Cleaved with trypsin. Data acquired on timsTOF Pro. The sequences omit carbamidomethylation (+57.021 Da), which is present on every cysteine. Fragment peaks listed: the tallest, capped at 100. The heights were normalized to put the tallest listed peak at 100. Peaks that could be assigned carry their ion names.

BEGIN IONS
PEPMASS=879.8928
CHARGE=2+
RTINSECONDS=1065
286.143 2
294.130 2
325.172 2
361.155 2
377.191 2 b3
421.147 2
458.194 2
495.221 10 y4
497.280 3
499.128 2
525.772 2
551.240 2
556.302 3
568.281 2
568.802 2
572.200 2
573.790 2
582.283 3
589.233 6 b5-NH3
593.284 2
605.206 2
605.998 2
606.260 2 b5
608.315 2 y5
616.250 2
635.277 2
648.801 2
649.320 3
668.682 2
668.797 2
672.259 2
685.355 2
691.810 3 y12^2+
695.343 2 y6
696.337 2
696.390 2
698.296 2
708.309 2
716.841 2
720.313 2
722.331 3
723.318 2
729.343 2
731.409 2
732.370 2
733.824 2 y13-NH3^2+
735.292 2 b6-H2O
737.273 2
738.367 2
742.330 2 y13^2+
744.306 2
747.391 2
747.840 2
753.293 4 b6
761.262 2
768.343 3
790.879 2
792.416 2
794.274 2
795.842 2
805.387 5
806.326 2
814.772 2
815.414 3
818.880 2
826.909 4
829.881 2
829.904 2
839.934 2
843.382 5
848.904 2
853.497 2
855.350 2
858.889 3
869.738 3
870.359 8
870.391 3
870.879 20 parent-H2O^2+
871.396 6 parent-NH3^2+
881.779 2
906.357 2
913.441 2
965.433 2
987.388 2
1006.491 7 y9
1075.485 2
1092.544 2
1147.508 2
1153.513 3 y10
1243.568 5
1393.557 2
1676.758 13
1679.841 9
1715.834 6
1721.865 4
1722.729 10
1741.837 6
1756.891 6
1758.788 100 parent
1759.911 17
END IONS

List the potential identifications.
  QFTNDM(+15.99)PDVSITCSK	high